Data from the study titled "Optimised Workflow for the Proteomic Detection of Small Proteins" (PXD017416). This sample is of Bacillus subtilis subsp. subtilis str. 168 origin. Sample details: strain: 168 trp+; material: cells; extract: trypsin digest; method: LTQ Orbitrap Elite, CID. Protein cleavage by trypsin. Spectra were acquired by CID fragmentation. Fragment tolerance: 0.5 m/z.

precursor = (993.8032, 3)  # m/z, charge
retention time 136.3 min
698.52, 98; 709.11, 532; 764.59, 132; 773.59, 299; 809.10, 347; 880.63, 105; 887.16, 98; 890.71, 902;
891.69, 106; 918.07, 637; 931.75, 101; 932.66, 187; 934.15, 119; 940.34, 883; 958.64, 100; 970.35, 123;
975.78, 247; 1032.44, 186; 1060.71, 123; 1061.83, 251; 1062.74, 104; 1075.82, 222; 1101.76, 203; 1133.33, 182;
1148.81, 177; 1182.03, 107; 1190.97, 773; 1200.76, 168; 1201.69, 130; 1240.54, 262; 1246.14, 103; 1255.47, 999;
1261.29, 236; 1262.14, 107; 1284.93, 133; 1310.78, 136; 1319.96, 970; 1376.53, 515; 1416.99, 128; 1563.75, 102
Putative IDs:
* DILEEDDSAIVYAEPDQFHAVQEAFK, probability 90%
PTMs: none
Molecular formula: C133H195N31O47
Monoisotopic mass: 2978.3822 Da
Explained intensity: 73%
Bond coverage: 10 of 25
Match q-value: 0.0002
Protein match: Probable transcriptional regulatory protein YeeI (yeeI, O31509)
Organism: Bacillus subtilis
Observed mass: 2978.388 Da
Residues whose order the peaks leave open: D1-I2, L3-E4, A9-I10, A13-E14, P15-K26
Fragment matches: 1416.99 (y12); 809.10 (y14²⁺); 890.71 (y15²⁺); 940.34 (y16²⁺); 1032.44 (y18²⁺); 1075.82 (y19²⁺); 1133.33 (y20²⁺); 1190.97 (y21²⁺); 1255.47 (y22²⁺); 1376.53 (y24²⁺); 918.07 (y24³⁺); 1101.76 (b10); 1200.76 (b11); 1563.75 (b14); 764.59 (y13-H2O²⁺); 709.11 (b13-H2O²⁺ or y12²⁺); 773.59 (y13²⁺ or b14-H2O²⁺); 1319.96 (y11 or y23²⁺); 1201.69 (b11 M+1)